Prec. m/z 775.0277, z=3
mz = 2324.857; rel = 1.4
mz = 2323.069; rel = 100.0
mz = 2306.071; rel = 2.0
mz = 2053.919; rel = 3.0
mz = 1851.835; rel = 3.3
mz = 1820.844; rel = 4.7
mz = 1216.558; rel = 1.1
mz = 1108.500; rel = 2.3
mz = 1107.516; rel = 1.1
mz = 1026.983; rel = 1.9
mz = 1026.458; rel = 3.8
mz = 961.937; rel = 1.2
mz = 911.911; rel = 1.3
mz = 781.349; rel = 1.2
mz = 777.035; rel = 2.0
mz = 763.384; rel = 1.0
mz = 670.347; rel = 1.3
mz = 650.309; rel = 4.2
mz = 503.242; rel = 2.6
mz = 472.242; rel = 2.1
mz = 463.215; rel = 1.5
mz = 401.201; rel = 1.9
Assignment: GK[hydroxyisobutyryl]EAPFTHFDPSC[Carbamidomethyl]LFPAC[Carbamidomethyl]R (0.35)
Observed mass: 2322.061 Da
Peak annotations:
| m/z | ion |
|---|---|
| 401.201 | b3 |
| 472.242 | b4 |
| 503.242 | y4 |
| 650.309 | y5 |
| 763.384 | y6 |
| 961.937 | y16^2 |
| 1026.458 | y17^2 |
| 1107.516 | y9 |
| 1216.558 | b10 |
| 1820.844 | b15 |
| 1851.835 | y15 |
| 2323.069 | parent |

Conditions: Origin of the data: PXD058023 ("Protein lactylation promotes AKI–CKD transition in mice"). Source organism: Mus musculus. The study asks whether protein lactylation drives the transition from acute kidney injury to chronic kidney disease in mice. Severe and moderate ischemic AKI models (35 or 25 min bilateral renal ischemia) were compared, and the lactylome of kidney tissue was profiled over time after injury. The proteins underwent trypsin digestion. Acquisition was done on timsTOF Pro. Peaks come from MaxQuant's processed lists, in which most multiply charged fragments are given as 1+.